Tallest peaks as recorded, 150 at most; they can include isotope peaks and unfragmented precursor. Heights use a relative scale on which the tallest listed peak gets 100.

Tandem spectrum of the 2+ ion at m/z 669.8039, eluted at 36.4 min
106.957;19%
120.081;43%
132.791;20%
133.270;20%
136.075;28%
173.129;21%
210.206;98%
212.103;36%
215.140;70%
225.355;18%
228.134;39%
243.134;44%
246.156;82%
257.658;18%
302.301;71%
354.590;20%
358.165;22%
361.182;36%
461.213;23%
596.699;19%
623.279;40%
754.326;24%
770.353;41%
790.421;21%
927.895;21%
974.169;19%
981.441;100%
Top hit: LEDPNFFDDAR
Match probability: 99%
Alternatives: n/a
Modified residues: none
Calculated monoisotopic mass: 1337.5888 Da
Precursor error: +3.3 ppm
Matched intensity: 51%
Bond coverage: 6 of 10
Precursor neutral mass: 1337.593 Da
Explained peaks:
246.156  y2
361.182  y3
623.279  y5
770.353  y6
981.441  y8
243.134  b2
358.165  b3
215.140  a2
212.103  internal PN
120.081  imm. F

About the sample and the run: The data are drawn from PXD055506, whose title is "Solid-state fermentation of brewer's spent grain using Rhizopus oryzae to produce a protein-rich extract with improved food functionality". Species in the dataset: Hordeum vulgare and Rhizopus arrhizus. Sample conditions: treatment: solid-state fermentation with Rhizopus oryzae; material: brewer's spent grain. The digest was prepared with trypsin. Instrument: Q Exactive HF, HCD.